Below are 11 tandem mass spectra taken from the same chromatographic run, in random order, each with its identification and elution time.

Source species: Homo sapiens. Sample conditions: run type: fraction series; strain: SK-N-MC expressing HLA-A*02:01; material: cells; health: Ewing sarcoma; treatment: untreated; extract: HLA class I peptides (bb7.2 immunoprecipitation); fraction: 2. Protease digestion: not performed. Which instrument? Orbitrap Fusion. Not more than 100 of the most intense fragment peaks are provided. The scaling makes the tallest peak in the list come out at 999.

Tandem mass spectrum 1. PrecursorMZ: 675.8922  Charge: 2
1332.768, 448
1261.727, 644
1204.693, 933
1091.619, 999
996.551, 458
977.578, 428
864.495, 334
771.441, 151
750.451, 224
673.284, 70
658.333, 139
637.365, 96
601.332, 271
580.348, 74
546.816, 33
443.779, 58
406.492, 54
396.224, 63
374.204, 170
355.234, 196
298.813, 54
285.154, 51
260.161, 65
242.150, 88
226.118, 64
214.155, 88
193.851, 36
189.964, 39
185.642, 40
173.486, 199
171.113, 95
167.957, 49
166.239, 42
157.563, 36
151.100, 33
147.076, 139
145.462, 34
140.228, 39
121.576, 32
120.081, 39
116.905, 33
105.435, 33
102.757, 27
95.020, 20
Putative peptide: QLIGPAGLGGLGGLGA
Probability correct: 98%
Peak assignments: 147.08 -> y2; 260.16 -> y3; 374.20 -> y5; 601.33 -> y8; 771.44 -> y10; 996.55 -> y13; 242.15 -> b2; 355.23 -> b3; 580.35 -> b6; 637.37 -> b7; 750.45 -> b8; 864.50 -> b10; 977.58 -> b11; 1091.62 -> b13; 1261.73 -> b15; 214.16 -> a2; 171.11 -> internal IG; 226.12 -> internal GPA; 285.15 -> internal GLGG; 396.22 -> internal PAGLG
Eluted at 99.8 min

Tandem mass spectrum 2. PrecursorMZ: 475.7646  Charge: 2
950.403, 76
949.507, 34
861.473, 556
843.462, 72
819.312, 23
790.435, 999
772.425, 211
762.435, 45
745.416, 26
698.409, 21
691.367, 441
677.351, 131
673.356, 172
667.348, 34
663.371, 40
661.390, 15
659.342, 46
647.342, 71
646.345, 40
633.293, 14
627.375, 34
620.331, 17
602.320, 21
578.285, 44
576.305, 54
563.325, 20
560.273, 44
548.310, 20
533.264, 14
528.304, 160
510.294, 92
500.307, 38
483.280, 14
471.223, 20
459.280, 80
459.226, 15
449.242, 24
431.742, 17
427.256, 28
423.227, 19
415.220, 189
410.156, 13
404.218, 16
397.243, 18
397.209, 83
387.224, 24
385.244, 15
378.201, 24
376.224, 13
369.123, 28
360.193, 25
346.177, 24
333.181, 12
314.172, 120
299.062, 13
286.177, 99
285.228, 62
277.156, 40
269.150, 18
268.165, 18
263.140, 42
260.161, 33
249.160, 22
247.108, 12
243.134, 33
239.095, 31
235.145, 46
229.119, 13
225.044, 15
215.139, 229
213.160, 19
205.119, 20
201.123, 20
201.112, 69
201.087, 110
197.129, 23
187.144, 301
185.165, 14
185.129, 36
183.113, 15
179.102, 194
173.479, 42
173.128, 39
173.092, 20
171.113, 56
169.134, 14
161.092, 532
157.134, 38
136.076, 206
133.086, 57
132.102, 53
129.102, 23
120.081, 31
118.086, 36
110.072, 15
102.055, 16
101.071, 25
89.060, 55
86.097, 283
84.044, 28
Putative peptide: TLAEIYVAA
Probability correct: 99%
Peak assignments: 161.09 -> y2; 260.16 -> y3; 423.23 -> y4; 215.14 -> b2; 286.18 -> b3; 415.22 -> b4; 528.30 -> b5; 691.37 -> b6; 790.44 -> b7; 861.47 -> b8; 647.34 -> y6-H2O; 197.13 -> b2-H2O; 268.17 -> b3-H2O; 397.21 -> b4-H2O; 510.29 -> b5-H2O; 673.36 -> b6-H2O; 772.43 -> b7-H2O; 843.46 -> b8-H2O; 187.14 -> a2; 387.22 -> a4; 500.31 -> a5; 663.37 -> a6; 157.13 -> internal LA-CO; 171.11 -> internal VA; 173.09 -> internal AE-CO; 185.13 -> internal LA; 201.09 -> internal AE; 235.15 -> internal YV-CO; 243.13 -> internal EI; 249.16 -> internal IY-CO; 263.14 -> internal YV; 277.16 -> internal IY; 314.17 -> internal LAE; 376.22 -> internal IYV; 427.26 -> internal LAEI; 84.04 -> imm(E-H2O); 86.10 -> imm(L/I); 102.06 -> imm(E); 136.08 -> imm(Y)
Eluted at 76.6 min

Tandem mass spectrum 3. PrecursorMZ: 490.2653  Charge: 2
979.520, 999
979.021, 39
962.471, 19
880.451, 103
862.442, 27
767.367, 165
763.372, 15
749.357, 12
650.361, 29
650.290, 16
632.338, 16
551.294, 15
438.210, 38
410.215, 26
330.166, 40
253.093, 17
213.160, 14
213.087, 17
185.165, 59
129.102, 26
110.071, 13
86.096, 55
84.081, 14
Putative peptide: VLGKDHPDV
Probability correct: 99%
Peak assignments: 330.17 -> y3; 767.37 -> y7; 880.45 -> y8; 213.16 -> b2; 650.36 -> b6; 862.44 -> b8; 749.36 -> y7-H2O; 185.17 -> a2; 979.52 -> precursor; 438.21 -> internal GKDH; 84.08 -> imm(K-NH3); 86.10 -> imm(L/I); 110.07 -> imm(H)
Eluted at 27.5 min

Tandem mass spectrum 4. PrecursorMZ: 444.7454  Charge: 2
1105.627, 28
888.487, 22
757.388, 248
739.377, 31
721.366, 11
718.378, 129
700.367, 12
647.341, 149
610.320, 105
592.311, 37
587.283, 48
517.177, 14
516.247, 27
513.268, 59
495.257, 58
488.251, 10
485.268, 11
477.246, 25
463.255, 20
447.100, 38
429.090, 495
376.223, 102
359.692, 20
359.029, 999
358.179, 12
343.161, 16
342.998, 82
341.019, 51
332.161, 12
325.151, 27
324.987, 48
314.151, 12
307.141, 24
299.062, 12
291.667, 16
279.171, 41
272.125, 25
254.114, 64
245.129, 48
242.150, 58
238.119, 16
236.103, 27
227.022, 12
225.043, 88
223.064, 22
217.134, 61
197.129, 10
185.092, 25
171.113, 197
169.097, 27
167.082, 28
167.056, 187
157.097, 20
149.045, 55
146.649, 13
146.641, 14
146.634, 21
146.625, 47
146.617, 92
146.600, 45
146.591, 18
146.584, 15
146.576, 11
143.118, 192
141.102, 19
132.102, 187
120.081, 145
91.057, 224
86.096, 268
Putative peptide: AVAPSSPFL
Probability correct: 98%
Peak assignments: 132.10 -> y1; 279.17 -> y2; 376.22 -> y3; 463.26 -> y4; 647.34 -> y6; 718.38 -> y7; 171.11 -> b2; 242.15 -> b3; 513.27 -> b6; 610.32 -> b7; 757.39 -> b8; 700.37 -> y7-H2O; 495.26 -> b6-H2O; 592.31 -> b7-H2O; 739.38 -> b8-H2O; 143.12 -> a2; 888.49 -> precursor; 254.11 -> internal PSS-H2O; 272.13 -> internal PSS; 314.15 -> internal SPF-H2O; 332.16 -> internal SPF; 343.16 -> internal APSS; 516.25 -> internal PSSPF; 86.10 -> imm(L/I); 120.08 -> imm(F)
Eluted at 77.2 min

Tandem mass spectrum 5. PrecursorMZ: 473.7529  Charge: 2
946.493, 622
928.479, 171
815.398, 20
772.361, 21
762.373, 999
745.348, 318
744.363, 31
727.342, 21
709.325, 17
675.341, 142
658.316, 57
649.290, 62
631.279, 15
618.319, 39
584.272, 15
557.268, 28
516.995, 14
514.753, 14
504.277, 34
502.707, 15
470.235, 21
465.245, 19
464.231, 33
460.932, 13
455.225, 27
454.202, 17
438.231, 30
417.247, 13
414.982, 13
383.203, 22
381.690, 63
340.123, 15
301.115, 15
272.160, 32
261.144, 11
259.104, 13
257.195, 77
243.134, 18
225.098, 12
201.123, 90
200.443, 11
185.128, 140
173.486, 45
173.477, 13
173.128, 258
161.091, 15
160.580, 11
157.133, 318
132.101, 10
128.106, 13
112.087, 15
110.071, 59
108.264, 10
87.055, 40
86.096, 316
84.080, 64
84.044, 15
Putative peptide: ALSGNSREL
Probability correct: 99%
Peak assignments: 132.10 -> y1; 261.14 -> y2; 417.25 -> y3; 504.28 -> y4; 618.32 -> y5; 675.34 -> y6; 762.37 -> y7; 381.69 -> y7++; 438.23 -> y8++; 185.13 -> b2; 272.16 -> b3; 815.40 -> b8; 243.13 -> y2-H2O; 658.32 -> y6-NH3; 744.36 -> y7-H2O; 745.35 -> y7-NH3; 157.13 -> a2; 946.49 -> precursor; 173.13 -> internal LS-CO; 201.12 -> internal LS; 259.10 -> internal SGN; 84.04 -> imm(E-H2O); 86.10 -> imm(L/I); 87.06 -> imm(N); 112.09 -> imm(R-NH3)
Eluted at 29.1 min

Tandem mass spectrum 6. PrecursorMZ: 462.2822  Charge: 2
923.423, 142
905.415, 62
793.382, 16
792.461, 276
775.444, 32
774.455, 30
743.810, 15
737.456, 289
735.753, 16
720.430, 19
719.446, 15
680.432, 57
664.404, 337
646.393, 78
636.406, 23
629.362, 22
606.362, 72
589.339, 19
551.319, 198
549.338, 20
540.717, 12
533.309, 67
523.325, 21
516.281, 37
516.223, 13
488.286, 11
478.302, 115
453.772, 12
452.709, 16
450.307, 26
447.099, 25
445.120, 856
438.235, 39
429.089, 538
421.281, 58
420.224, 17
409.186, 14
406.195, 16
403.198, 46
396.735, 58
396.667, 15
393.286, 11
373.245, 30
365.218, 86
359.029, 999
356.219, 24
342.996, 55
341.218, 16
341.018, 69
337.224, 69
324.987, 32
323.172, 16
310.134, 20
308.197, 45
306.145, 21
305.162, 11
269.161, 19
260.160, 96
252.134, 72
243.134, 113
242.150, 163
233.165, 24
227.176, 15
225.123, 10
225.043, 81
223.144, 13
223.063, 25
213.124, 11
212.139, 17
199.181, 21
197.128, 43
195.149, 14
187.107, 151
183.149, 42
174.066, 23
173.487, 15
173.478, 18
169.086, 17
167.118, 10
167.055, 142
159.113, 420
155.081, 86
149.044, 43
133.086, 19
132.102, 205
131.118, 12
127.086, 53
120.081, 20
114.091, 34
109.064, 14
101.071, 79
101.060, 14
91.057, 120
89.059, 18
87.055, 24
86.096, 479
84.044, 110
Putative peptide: SVGPPLLQL
Probability correct: 99%
Peak assignments: 132.10 -> y1; 260.16 -> y2; 373.25 -> y3; 680.43 -> y6; 737.46 -> y7; 187.11 -> b2; 438.24 -> b5; 551.32 -> b6; 664.40 -> b7; 792.46 -> b8; 114.09 -> y1-H2O; 242.15 -> y2-H2O; 243.13 -> y2-NH3; 356.22 -> y3-NH3; 720.43 -> y7-NH3; 323.17 -> b4-H2O; 420.22 -> b5-H2O; 533.31 -> b6-H2O; 646.39 -> b7-H2O; 774.46 -> b8-H2O; 159.11 -> a2; 523.33 -> a6; 636.41 -> a7; 453.77 -> precursor-NH3++; 252.13 -> internal GPP; 308.20 -> internal PPL; 365.22 -> internal GPPL; 421.28 -> internal PPLL; 549.34 -> internal PPLLQ; 84.04 -> imm(Q-NH3); 86.10 -> imm(L/I); 101.07 -> imm(Q)
Eluted at 96.2 min

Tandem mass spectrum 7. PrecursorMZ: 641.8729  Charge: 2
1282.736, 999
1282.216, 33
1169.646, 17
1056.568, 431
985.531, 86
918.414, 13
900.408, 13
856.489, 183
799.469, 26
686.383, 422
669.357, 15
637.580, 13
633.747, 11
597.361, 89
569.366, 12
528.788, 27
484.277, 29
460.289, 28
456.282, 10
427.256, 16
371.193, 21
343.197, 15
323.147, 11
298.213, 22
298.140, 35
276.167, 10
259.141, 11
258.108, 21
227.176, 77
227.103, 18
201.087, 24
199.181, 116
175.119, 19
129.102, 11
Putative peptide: IIAEGIPEALTR
Probability correct: 99%
Peak assignments: 175.12 -> y1; 276.17 -> y2; 460.29 -> y4; 686.38 -> y6; 799.47 -> y7; 856.49 -> y8; 985.53 -> y9; 1056.57 -> y10; 528.79 -> y10++; 1169.65 -> y11; 227.18 -> b2; 298.21 -> b3; 427.26 -> b4; 484.28 -> b5; 597.36 -> b6; 259.14 -> y2-NH3; 669.36 -> y6-NH3; 199.18 -> a2; 456.28 -> a5; 569.37 -> a6; 1282.74 -> precursor; 201.09 -> internal AE; 227.10 -> internal PE; 258.11 -> internal AEG; 298.14 -> internal PEA; 371.19 -> internal IAEG
Eluted at 68.4 min

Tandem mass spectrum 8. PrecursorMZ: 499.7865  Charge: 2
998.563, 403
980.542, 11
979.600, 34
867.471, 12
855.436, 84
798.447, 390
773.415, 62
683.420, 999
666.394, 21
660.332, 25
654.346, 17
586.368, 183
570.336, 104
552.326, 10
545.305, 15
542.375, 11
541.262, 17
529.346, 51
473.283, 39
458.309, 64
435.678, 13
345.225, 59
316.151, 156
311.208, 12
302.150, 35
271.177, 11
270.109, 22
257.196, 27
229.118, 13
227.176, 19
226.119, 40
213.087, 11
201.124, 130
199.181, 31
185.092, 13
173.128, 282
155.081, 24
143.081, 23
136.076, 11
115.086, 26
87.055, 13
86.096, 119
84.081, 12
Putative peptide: SLDPGALGRL
Probability correct: 99%
Peak assignments: 345.23 -> y3; 458.31 -> y4; 529.35 -> y5; 586.37 -> y6; 683.42 -> y7; 798.45 -> y8; 201.12 -> b2; 316.15 -> b3; 541.26 -> b6; 654.35 -> b7; 867.47 -> b9; 271.18 -> y2-NH3; 666.39 -> y7-NH3; 173.13 -> a2; 998.56 -> precursor; 155.08 -> internal PG; 185.09 -> internal DP-CO; 213.09 -> internal DP; 226.12 -> internal PGA; 229.12 -> internal LD; 270.11 -> internal DPG; 552.33 -> internal PGALGR; 86.10 -> imm(L/I)
Eluted at 66.5 min

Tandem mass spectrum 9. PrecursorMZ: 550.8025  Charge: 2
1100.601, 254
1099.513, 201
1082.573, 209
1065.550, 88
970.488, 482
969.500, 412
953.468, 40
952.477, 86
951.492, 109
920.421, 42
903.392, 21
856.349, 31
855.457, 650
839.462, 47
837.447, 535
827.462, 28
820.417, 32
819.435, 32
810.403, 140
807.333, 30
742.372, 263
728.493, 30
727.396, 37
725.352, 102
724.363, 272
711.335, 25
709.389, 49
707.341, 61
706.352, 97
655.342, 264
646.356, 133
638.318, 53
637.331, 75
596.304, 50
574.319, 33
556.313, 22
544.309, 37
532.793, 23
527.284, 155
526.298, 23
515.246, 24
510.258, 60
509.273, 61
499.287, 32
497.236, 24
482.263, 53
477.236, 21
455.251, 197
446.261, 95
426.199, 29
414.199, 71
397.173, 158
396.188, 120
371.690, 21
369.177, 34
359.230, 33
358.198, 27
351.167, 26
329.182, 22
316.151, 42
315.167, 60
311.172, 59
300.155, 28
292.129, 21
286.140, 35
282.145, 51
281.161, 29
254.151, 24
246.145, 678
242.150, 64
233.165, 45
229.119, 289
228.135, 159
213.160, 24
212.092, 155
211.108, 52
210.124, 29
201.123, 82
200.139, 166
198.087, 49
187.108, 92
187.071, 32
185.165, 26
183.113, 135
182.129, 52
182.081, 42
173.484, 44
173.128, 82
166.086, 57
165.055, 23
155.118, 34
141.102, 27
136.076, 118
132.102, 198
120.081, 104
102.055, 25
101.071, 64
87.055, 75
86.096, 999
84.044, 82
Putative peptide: QVADLQSINI
Probability correct: 99%
Peak assignments: 132.10 -> y1; 246.15 -> y2; 359.23 -> y3; 446.26 -> y4; 574.32 -> y5; 228.14 -> b2; 414.20 -> b4; 527.28 -> b5; 655.34 -> b6; 742.37 -> b7; 855.46 -> b8; 969.50 -> b9; 229.12 -> y2-NH3; 556.31 -> y5-H2O; 210.12 -> b2-H2O; 211.11 -> b2-NH3; 281.16 -> b3-H2O; 282.15 -> b3-NH3; 396.19 -> b4-H2O; 397.17 -> b4-NH3; 509.27 -> b5-H2O; 510.26 -> b5-NH3; 637.33 -> b6-H2O; 638.32 -> b6-NH3; 724.36 -> b7-H2O; 725.35 -> b7-NH3; 837.45 -> b8-H2O; 951.49 -> b9-H2O; 952.48 -> b9-NH3; 101.07 -> a1; 200.14 -> a2; 499.29 -> a5; 827.46 -> a8; 1100.60 -> precursor; 173.13 -> internal SI-CO; 183.11 -> internal SI-H2O; 187.07 -> internal AD; 201.12 -> internal SI; 242.15 -> internal LQ; 286.14 -> internal VAD; 300.16 -> internal ADL; 311.17 -> internal LQS-H2O; 315.17 -> internal SIN; 329.18 -> internal LQS; 84.04 -> imm(Q-NH3); 86.10 -> imm(L/I); 87.06 -> imm(N)
Eluted at 80.1 min

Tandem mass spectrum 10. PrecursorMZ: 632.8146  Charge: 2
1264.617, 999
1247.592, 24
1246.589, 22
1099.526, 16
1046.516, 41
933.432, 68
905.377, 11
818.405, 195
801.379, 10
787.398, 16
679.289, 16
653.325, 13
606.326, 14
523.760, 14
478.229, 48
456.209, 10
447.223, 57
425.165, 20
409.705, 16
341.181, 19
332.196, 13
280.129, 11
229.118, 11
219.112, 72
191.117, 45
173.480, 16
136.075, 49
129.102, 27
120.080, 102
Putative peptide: FALDPDKPTNF
Probability correct: 99%
Peak assignments: 280.13 -> y2; 478.23 -> y4; 606.33 -> y5; 818.41 -> y7; 409.71 -> y7++; 933.43 -> y8; 1046.52 -> y9; 523.76 -> y9++; 219.11 -> b2; 332.20 -> b3; 447.22 -> b4; 787.40 -> b7; 801.38 -> y7-NH3; 191.12 -> a2; 1264.62 -> precursor; 341.18 -> internal PDK; 456.21 -> internal DPDK; 653.33 -> internal PDKPTN; 120.08 -> imm(F)
Eluted at 68.1 min

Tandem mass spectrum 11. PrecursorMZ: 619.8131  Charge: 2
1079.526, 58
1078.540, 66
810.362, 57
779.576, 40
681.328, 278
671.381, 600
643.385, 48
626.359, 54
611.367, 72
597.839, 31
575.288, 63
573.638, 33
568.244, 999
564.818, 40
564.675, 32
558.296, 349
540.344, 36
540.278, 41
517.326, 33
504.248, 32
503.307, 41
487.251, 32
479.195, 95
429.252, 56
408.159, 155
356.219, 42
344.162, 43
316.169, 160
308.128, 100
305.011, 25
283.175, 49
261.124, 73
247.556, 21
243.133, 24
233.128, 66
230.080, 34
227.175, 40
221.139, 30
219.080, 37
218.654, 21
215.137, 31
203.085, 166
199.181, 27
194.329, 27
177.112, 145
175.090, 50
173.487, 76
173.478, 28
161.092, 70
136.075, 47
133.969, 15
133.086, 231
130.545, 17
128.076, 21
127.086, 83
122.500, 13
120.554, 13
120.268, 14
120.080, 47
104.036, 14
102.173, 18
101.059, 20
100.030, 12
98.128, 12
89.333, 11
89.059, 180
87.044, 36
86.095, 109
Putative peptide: AMLLEIPYM[Oxidation]AA
Probability correct: 99%
Peak assignments: 161.09 -> y2; 308.13 -> y3; 568.24 -> y5; 681.33 -> y6; 810.36 -> y7; 203.09 -> b2; 316.17 -> b3; 429.25 -> b4; 558.30 -> b5; 671.38 -> b6; 1078.54 -> b9; 504.25 -> y5-CH4SO; 175.09 -> a2; 643.39 -> a6; 199.18 -> internal LL-CO; 215.14 -> internal LE-CO; 219.08 -> internal M[Oxidation]A; 227.18 -> internal LL; 233.13 -> internal PY-CO; 243.13 -> internal LE; 261.12 -> internal PY; 356.22 -> internal LLE; 408.16 -> internal PYM[Oxidation]; 479.20 -> internal PYM[Oxidation]A; 86.10 -> imm(L/I); 136.08 -> imm(Y)
Eluted at 97.9 min